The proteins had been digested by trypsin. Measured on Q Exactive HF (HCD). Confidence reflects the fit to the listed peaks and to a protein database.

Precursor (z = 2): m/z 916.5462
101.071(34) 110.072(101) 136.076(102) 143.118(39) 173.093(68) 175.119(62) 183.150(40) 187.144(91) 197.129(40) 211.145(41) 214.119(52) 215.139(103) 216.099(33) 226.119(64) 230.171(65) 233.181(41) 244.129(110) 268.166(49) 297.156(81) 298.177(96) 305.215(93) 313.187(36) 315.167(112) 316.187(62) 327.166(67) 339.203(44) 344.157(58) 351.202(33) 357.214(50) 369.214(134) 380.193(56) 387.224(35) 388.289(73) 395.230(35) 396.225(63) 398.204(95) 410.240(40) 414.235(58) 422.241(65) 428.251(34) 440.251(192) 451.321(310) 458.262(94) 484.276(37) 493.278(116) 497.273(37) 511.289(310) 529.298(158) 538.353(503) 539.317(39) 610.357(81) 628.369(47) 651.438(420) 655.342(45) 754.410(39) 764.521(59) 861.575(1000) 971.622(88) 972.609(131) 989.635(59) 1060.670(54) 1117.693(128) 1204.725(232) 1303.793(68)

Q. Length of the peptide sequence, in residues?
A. Length: 16 residues.

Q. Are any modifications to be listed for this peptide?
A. Yes. The peptide carries the following: a TMTpro tag on K16.

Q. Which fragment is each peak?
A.
451.321: y1
538.353: y2
651.438: y3
764.521: y4
861.575: y5
989.635: y6
1060.670: y7
1117.693: y8
1204.725: y9
1303.793: y10
215.139: b2
316.187: b3
387.224: b4
458.262: b5
529.298: b6
628.369: b7
971.622: y6-H2O
972.609: y6-NH3
197.129: b2-H2O
298.177: b3-H2O
369.214: b4-H2O
440.251: b5-H2O
511.289: b6-H2O
610.357: b7-H2O
754.410: b9-H2O
187.144: a2
173.093: int(TA)
183.150: int(PI-CO)
211.145: int(PI)
214.119: int(AAA)
216.099: int(SGA)
226.119: int(QP)
244.129: int(TAA)
297.156: int(AQP)
313.187: int(AAAV)
315.167: int(TAAA)
339.203: int(QPI)
344.157: int(SGAQ)
357.214: int(LTAA)
410.240: int(AQPI)
101.071: Q immonium
305.215: whole tag

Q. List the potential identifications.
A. TLTAAAVSGAQPILSK[+304.2071], almost certain, 99%

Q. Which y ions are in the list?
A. y1, y2, y3, y4, y5, y6, y7, y8, y9 and y10.

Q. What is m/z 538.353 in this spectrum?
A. The peak at m/z 538.353 is the ion y2, which here means the last 2 residues (SK), charge 1+.